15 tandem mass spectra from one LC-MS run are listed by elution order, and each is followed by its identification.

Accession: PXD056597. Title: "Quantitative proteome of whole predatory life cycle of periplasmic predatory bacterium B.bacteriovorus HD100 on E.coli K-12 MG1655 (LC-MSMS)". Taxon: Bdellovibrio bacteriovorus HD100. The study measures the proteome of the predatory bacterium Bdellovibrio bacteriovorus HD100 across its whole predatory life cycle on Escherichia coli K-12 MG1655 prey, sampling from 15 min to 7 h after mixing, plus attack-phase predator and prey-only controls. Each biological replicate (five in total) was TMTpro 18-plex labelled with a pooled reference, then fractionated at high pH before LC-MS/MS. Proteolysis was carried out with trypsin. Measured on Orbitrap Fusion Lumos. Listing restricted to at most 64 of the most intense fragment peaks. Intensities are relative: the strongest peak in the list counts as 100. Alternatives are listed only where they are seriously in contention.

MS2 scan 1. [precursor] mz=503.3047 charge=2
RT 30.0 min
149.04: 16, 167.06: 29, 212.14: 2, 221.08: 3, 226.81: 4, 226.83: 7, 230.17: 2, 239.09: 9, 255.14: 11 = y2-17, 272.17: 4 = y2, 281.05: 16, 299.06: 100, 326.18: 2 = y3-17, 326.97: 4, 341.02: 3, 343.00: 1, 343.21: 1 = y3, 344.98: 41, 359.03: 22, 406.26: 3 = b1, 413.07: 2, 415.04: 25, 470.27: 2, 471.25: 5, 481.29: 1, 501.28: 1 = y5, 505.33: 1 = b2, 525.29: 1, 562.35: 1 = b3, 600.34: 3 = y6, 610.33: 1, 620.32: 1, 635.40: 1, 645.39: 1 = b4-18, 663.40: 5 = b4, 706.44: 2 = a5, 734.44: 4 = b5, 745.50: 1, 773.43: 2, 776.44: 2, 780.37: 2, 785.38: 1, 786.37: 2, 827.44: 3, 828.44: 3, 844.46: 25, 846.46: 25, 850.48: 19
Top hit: [TMTpro]-TVGTAPR
Estimated confidence: fairly high
Also possible: n/a
Formula: C37[13C]7H77N11[15N]2O13; Calculated monoisotopic mass: 1004.5939 Da; Precursor error: +0.9 ppm; Protein match: Cell wall surface anchor family protein (Bd0884, Q6MPH0); Stretches of unproven order: P6-R7

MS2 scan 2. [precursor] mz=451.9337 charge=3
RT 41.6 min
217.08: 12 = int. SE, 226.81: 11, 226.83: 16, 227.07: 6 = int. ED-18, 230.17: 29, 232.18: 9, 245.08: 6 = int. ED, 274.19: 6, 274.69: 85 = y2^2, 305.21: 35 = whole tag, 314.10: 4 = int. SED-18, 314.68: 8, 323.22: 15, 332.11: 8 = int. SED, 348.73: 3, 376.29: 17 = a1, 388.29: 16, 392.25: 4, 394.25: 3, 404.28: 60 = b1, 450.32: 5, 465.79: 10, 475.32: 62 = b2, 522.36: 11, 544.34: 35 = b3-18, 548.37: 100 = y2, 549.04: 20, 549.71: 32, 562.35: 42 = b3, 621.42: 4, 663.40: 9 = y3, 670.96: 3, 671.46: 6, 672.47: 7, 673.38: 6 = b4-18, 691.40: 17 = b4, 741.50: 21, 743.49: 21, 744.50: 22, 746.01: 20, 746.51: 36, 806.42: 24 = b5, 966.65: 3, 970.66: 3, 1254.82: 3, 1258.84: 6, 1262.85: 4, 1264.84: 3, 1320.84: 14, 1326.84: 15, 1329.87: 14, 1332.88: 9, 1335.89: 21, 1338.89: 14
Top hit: [TMTpro]-VASEDPK[TMTpro]
Estimated confidence: fairly high
Also possible: n/a
Formula: C47[13C]14H102N10[15N]4O19; Calculated monoisotopic mass: 1352.7797 Da; Precursor error: -0.3 ppm; Protein match: Polyphosphate kinase (ppk, Q6MP55); Stretches of unproven order: P6-K7

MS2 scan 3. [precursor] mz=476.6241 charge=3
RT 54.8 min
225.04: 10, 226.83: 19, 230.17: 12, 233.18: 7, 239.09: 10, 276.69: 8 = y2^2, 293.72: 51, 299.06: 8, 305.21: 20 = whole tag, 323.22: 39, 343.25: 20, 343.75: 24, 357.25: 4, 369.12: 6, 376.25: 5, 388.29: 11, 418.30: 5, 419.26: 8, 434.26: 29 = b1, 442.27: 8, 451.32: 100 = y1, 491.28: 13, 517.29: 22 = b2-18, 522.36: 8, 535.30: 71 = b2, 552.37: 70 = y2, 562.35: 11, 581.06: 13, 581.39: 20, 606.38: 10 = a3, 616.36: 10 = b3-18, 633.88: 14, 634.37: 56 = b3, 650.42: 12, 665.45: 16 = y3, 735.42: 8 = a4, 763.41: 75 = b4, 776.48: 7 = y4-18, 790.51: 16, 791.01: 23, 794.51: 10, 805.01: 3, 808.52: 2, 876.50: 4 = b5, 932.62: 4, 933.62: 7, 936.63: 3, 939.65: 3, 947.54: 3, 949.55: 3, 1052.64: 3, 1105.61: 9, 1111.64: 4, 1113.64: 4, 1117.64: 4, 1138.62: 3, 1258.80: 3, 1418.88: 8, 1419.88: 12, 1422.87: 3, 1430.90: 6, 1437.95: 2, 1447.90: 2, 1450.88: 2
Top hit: [TMTpro]-ETVELTK[TMTpro]
Estimated confidence: high
Also possible: n/a
Formula: C51[13C]14H112N10[15N]4O20; Calculated monoisotopic mass: 1426.8528 Da; Precursor error: -1.7 ppm; Protein match: Alkyl hydroperoxide reductase, subunit F (ahpF, Q6MK91); Stretches of unproven order: none

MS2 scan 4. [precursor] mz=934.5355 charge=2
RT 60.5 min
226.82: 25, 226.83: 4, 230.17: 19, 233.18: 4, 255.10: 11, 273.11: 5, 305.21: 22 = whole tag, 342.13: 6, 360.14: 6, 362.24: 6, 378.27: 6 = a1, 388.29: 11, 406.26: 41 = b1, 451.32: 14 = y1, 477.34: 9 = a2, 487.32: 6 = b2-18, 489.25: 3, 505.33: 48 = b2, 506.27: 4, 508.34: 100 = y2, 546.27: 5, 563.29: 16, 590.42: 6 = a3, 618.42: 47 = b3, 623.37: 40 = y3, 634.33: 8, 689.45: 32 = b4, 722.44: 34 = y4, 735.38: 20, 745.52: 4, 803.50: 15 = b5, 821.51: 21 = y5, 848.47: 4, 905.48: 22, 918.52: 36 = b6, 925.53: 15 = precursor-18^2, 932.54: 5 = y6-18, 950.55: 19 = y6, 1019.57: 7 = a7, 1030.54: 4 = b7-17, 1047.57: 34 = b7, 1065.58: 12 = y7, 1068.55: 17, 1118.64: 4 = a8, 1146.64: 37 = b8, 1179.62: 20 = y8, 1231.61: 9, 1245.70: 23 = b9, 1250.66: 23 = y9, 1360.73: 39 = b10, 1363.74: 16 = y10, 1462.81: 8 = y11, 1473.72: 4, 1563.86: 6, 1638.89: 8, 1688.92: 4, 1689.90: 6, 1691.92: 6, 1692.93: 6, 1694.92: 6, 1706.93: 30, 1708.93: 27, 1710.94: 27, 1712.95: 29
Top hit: [TMTpro]-TVLANDEVVDGK[TMTpro]
Estimated confidence: high
Also possible: n/a
Formula: C69[13C]14H140N16[15N]4O27; Calculated monoisotopic mass: 1867.0548 Da; Precursor error: +0.9 ppm; Protein match: Leucine--tRNA ligase (leuS, Q6MQU3); Stretches of unproven order: none

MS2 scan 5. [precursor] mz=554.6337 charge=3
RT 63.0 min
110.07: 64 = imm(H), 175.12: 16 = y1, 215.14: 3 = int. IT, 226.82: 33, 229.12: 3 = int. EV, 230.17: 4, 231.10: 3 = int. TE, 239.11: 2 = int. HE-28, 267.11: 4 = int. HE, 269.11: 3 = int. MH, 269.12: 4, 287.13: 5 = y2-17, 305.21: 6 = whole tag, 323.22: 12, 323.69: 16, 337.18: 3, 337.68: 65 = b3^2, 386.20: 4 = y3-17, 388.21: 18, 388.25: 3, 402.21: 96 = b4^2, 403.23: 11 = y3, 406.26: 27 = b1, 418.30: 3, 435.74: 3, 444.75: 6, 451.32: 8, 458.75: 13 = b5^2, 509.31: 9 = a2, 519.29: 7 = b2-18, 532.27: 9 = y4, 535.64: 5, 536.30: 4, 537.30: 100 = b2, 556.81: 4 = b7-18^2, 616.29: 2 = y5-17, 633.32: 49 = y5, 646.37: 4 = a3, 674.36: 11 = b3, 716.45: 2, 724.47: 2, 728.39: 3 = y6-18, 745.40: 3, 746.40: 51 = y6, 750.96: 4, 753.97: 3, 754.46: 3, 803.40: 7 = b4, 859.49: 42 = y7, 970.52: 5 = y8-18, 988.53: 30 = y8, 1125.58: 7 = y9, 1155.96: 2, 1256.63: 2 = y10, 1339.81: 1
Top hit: [TMTpro]-TMHEIITEVER
Estimated confidence: high
Also possible: n/a
Formula: C65[13C]7H121N17[15N]2O23S; Calculated monoisotopic mass: 1660.8779 Da; Precursor error: +0.8 ppm; Protein match: Pyruvate kinase (pykA, Q6MLB5); Stretches of unproven order: V9-E10

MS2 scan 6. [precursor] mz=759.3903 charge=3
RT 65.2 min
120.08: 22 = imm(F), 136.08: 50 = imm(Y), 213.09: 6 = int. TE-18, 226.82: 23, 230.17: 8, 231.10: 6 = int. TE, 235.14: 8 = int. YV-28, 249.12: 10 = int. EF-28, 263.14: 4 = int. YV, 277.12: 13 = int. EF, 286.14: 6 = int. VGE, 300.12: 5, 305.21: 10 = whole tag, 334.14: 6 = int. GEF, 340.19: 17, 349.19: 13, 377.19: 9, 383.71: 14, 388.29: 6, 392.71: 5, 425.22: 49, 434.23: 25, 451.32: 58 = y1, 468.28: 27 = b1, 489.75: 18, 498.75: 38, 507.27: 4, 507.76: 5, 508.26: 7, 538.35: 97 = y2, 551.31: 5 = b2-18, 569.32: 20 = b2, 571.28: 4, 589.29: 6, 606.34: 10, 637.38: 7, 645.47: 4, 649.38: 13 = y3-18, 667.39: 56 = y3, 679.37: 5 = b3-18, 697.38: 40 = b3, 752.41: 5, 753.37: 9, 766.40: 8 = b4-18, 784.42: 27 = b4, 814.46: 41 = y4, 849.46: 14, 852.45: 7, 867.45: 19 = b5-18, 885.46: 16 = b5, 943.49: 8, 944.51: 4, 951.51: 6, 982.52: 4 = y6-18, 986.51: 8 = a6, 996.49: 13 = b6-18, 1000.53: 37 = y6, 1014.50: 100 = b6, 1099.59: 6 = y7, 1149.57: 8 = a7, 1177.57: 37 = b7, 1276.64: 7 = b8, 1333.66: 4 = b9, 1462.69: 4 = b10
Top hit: [TMTpro]-YTQSTEYVGEFESK[TMTpro]
Estimated confidence: high
Also possible: n/a
Formula: C90[13C]14H156N18[15N]4O34; Calculated monoisotopic mass: 2275.1505 Da; Precursor error: -0.6 ppm; Protein match: Uncharacterized protein (Bd1584, Q6MMP2); Stretches of unproven order: none

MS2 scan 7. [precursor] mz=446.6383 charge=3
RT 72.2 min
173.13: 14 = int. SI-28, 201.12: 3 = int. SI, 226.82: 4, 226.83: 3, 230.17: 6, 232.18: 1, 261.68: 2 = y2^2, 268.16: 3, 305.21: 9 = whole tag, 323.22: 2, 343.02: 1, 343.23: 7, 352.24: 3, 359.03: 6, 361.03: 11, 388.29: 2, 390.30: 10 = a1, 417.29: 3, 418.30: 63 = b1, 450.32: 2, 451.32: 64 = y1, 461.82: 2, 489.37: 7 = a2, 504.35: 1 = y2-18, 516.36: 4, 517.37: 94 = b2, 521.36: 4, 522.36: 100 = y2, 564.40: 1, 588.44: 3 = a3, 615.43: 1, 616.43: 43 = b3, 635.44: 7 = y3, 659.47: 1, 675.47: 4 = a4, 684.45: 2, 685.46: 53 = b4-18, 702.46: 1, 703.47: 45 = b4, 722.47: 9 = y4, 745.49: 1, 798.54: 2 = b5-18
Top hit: [TMTpro]-LVVSIAK[TMTpro]
Estimated confidence: high
Also possible: n/a
Formula: C50[13C]14H114N10[15N]4O15; Calculated monoisotopic mass: 1336.8939 Da; Precursor error: -0.6 ppm; Protein match: RNA polymerase sigma factor SigA (rpoD, Q6MR57); Stretches of unproven order: none

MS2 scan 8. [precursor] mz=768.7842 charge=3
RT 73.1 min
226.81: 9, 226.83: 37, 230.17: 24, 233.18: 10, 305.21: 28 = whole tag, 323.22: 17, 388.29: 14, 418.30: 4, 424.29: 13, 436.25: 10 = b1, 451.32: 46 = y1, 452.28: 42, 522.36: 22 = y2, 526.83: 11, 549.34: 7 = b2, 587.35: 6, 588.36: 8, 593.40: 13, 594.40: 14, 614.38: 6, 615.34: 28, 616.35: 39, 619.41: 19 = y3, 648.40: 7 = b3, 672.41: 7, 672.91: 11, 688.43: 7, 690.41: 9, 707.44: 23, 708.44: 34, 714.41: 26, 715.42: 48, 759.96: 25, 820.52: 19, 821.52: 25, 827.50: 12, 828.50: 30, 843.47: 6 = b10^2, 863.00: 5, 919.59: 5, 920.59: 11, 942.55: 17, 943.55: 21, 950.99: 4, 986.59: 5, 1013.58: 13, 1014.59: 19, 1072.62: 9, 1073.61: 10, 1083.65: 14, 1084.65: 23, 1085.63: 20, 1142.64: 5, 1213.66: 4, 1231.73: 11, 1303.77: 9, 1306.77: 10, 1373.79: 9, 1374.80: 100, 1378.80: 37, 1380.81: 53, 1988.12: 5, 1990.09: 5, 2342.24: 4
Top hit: [TMTpro]-MLVMANMTGK[TMTpro]PAK[TMTpro]
Estimated confidence: fairly high
Also possible: n/a
Formula: C83[13C]21H181N19[15N]6O25S3; Calculated monoisotopic mass: 2303.3349 Da; Precursor error: -1.8 ppm; Protein match: Alpha-amylase (malA, Q6MKU9); Stretches of unproven order: M4-K10
Probable second peptide in the scan: [TMTpro]-FYVINAAK[TMTpro]/2 at m/z 767.47, with 593.40: y3, 615.34: b2, 707.44: y4, 714.41: b3, 820.52: y5, 827.50: b4, 919.59: y6

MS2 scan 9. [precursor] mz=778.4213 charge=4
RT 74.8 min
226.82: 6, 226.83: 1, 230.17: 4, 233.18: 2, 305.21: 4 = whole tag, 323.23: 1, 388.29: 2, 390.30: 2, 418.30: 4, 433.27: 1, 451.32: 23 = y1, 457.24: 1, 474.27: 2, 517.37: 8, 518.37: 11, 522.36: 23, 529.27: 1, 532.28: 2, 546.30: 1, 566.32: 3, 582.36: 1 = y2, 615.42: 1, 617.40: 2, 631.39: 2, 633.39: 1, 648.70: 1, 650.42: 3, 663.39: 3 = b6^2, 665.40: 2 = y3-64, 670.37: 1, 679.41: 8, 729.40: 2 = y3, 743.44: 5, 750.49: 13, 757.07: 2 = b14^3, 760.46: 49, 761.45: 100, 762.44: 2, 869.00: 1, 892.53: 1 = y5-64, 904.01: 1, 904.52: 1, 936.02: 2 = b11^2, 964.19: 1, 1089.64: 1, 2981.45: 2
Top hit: [TMTpro]-M[Oxidation]LVDNK[TMTpro]PFTEAHFNLM[Oxidation]MK[TMTpro]
Estimated confidence: fairly high
Also possible: n/a
Formula: C121[13C]21H227N27[15N]6O37S3; Calculated monoisotopic mass: 3109.6584 Da; Precursor error: -0.8 ppm; Protein match: Uncharacterized protein (Bd0644, Q6MQ41); Stretches of unproven order: M1-K6, P7-A11, H12-N14

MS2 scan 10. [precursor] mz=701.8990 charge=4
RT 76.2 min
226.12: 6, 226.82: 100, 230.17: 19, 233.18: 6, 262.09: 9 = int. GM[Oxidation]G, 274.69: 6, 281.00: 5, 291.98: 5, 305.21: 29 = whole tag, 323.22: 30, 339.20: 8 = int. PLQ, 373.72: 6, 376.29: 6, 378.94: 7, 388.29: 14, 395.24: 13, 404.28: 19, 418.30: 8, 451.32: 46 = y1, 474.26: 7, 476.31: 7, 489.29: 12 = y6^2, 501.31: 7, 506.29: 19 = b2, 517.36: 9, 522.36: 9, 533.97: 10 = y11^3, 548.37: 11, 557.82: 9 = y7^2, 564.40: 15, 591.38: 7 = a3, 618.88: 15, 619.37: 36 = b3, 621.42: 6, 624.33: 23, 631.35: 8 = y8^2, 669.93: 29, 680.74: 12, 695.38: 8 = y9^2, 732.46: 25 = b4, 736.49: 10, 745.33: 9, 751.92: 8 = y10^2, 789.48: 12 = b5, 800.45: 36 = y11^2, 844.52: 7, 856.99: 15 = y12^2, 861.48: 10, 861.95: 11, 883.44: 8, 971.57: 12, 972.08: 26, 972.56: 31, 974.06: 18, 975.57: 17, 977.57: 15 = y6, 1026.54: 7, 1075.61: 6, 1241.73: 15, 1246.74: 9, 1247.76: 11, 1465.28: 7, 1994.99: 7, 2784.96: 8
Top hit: [TMTpro]-SNLIGM[Oxidation]GVLPLQFHPGTDRK[TMTpro]
Estimated confidence: high
Also possible: n/a
Formula: C113[13C]14H208N30[15N]4O34S; Calculated monoisotopic mass: 2803.5664 Da; Precursor error: +0.2 ppm; Protein match: Aconitate hydratase (acnA, Q6MIH9); Stretches of unproven order: S1-N2, M6-V8, P15-R19

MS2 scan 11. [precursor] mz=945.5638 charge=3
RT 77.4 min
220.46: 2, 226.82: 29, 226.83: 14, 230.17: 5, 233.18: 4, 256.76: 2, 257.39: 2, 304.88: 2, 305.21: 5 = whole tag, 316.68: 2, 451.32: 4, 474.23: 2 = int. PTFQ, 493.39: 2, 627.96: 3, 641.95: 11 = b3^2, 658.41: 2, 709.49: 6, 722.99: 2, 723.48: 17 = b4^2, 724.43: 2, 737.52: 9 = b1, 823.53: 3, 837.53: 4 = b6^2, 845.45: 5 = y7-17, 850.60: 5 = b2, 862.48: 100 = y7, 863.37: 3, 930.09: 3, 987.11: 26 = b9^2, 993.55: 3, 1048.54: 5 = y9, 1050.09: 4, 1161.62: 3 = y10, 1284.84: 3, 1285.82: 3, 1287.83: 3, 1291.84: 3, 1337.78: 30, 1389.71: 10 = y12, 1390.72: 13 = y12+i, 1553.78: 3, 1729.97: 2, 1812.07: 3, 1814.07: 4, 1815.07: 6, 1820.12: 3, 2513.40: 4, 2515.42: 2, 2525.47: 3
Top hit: [TMTpro]-K[TMTpro]IK[TMTpro]YPMLADPTFQLTR
Estimated confidence: fairly high
Also possible: n/a
Formula: C113[13C]21H219N25[15N]6O32S; Calculated monoisotopic mass: 2833.6710 Da; Precursor error: -0.5 ppm; Protein match: Alkyl hydroperoxide reductase C (ahpC, Q6MK92); Stretches of unproven order: P5-M6, A8-D9, P10-R16

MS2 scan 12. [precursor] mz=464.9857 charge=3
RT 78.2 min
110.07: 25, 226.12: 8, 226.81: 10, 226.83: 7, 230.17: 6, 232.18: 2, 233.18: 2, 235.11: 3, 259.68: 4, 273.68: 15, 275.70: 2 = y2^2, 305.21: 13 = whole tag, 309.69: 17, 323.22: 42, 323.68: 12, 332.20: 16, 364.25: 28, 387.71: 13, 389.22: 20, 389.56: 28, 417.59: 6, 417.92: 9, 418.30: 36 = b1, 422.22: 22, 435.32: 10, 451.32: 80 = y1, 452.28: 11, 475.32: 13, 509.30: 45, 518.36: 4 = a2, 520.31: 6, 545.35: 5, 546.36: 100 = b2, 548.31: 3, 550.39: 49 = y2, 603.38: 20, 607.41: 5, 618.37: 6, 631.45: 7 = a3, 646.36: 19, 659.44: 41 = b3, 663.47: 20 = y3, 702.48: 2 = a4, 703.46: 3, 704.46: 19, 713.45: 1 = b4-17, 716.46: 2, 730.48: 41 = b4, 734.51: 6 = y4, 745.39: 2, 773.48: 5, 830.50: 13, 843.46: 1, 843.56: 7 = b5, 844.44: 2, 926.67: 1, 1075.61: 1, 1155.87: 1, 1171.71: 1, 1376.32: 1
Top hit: [TMTpro]-LQIALVK[TMTpro]
Estimated confidence: high
Also possible: n/a
Formula: C53[13C]14H119N11[15N]4O15; Calculated monoisotopic mass: 1391.9361 Da; Precursor error: -0.6 ppm; Protein match: SsrA-binding protein (smpB, Q6MQ46); Stretches of unproven order: none

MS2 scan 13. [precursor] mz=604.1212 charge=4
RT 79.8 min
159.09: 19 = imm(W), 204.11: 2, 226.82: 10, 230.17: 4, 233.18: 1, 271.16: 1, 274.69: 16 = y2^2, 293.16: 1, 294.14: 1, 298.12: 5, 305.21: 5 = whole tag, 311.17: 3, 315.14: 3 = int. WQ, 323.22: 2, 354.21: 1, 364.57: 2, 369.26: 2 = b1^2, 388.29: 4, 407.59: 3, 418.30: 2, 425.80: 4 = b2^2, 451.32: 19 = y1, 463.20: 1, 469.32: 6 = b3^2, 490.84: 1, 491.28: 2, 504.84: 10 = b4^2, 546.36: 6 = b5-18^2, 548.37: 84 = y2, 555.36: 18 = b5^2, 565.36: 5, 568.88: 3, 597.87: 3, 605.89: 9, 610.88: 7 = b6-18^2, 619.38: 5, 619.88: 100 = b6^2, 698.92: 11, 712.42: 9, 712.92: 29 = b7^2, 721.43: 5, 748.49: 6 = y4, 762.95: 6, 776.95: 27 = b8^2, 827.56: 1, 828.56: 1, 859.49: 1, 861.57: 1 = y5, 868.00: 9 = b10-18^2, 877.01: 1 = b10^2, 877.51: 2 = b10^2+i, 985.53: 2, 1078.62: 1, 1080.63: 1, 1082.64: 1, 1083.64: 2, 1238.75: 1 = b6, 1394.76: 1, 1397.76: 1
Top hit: [TMTpro]-K[TMTpro]LSATEWQISLPK[TMTpro]
Estimated confidence: high
Also possible: n/a
Formula: C93[13C]21H188N20[15N]6O29; Calculated monoisotopic mass: 2412.4562 Da; Precursor error: -0.2 ppm; Protein match: Uncharacterized protein (Bd2391, Q6MKJ7); Stretches of unproven order: none

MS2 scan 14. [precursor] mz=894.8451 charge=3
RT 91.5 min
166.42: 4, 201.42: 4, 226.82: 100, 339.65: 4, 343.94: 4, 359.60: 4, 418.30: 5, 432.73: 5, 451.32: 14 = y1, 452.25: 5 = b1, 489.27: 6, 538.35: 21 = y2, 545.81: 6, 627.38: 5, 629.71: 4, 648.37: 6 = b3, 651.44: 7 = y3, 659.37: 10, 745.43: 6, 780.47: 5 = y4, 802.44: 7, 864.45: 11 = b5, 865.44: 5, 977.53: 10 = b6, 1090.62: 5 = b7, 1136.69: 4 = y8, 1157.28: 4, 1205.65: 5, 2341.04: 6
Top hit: [TMTpro]-M[Oxidation]PVSELLNLTQGSVIELSK[TMTpro]
Estimated confidence: high
Also possible: n/a
Formula: C106[13C]14H206N24[15N]4O37S; Calculated monoisotopic mass: 2681.5170 Da; Precursor error: -1.3 ppm; Protein match: Flagellar motor switch protein FliN (fliN, Q6MI47); Stretches of unproven order: P2-V3, S4-E5, N8-Q11, G12-I15

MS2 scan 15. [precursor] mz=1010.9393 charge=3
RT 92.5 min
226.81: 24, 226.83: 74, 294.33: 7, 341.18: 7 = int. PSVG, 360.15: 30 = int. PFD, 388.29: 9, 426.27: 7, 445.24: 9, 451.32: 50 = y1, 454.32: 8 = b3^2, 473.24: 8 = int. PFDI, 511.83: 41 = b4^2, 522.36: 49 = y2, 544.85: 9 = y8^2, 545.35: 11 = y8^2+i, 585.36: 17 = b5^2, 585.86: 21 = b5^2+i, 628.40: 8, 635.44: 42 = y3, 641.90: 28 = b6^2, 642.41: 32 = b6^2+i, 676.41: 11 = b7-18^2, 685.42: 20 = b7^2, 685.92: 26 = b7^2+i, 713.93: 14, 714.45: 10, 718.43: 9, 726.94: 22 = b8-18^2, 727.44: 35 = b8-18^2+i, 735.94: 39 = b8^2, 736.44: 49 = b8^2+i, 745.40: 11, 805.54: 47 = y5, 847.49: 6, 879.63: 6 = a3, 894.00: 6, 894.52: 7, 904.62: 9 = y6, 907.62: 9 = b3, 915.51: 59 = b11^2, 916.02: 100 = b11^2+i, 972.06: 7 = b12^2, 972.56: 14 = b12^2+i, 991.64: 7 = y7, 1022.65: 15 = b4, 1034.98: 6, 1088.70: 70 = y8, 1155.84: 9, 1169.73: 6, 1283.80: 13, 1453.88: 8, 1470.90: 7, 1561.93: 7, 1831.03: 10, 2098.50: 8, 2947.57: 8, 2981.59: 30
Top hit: [TMTpro]-K[TMTpro]GIDFLSTPFDIPSVGLLAK[TMTpro]
Estimated confidence: high
Also possible: n/a
Formula: C124[13C]21H235N25[15N]6O37; Calculated monoisotopic mass: 3029.7987 Da; Precursor error: -0.9 ppm; Protein match: Putative N-acetylneuraminic acid synthetase (neuB, Q6MMF1); Stretches of unproven order: K1-I3, P9-D11, G16-L17